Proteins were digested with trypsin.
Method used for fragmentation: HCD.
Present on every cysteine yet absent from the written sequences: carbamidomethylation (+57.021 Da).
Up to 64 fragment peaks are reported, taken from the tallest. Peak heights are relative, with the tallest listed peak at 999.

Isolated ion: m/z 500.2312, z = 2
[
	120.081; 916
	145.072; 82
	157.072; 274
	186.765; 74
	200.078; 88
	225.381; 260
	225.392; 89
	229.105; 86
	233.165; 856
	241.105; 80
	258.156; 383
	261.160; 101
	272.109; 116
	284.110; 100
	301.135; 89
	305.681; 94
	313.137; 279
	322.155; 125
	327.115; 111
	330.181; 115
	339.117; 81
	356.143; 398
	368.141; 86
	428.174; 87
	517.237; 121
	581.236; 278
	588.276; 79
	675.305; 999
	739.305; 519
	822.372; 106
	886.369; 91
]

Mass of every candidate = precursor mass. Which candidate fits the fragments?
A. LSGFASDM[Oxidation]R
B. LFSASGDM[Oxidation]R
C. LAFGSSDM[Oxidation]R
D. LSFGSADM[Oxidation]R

B, peptide LFSASGDM[Oxidation]R. How many b and y ions does each candidate match? 2 for A, 5 for B, 2 for C and 2 for D.

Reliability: very high
Labelled peaks:
120.081	imm F
233.165	a2
258.156	y2-CH4SO
261.160	b2
322.155	y2
330.181	b3-H2O
517.237	y5-CH4SO
581.236	y5
588.276	y6-CH4SO
675.305	y7-CH4SO
739.305	y7
822.372	y8-CH4SO
886.369	y8